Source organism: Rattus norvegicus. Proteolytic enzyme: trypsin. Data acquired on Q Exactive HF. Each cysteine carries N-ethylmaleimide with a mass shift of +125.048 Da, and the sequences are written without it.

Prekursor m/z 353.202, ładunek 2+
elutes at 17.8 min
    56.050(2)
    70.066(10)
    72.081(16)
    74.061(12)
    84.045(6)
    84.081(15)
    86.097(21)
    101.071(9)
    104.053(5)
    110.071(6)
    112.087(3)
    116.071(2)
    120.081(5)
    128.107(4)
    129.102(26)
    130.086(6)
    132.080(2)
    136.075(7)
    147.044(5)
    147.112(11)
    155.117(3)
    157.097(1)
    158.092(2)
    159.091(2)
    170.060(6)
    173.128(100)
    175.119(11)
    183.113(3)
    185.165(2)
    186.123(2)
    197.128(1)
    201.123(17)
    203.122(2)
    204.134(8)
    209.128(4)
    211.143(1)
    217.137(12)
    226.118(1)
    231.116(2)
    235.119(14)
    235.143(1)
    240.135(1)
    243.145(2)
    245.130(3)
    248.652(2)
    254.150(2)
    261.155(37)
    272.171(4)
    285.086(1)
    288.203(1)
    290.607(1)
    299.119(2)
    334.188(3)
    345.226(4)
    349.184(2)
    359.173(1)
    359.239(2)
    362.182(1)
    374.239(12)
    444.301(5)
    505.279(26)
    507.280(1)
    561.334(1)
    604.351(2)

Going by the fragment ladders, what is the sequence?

With m/z 353.202 and charge 2+, the precursor has a neutral mass of 704.389 Da.

y ladder from the C-terminus, baseline water + proton = 19.018:
y1 147.112: +128.094 = K
y2 204.134: +57.022 = G
y3 261.155: +57.021 = G
y4 374.239: +113.084 = L/I
y5 505.279: +131.040 = M
y6 604.351: +99.072 = V
Between the last y ion and the whole peptide (MH+): 101.05 = T

The peptide assignment is TVMIGGK, for which the calculated mass is 704.389 Da. The mass differences alone cannot distinguish L from I.

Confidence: 0.99
Fragment assignments:
| m/z | ion |
|---|---|
| 72.081 | Imm-V |
| 74.061 | a(1) |
| 84.081 | Imm-K-NH3 |
| 86.097 | Imm-L/I |
| 104.053 | Imm-M |
| 129.102 | y(1)-H2O |
| 130.086 | y(1)-NH3 |
| 147.112 | y(1) |
| 173.128 | a(2) |
| 183.113 | b(2)-H2O |
| 186.123 | y(2)-H2O |
| 201.123 | b(2) |
| 203.122 | VM-CO internal |
| 204.134 | y(2) |
| 217.137 | MI-CO internal |
| 231.116 | VM internal |
| 243.145 | y(3)-H2O |
| 245.130 | MI internal |
| 261.155 | y(3) |
| 359.173 | MIGG internal |
| 374.239 | y(4) |
| 505.279 | y(5) |
| 604.351 | y(6) |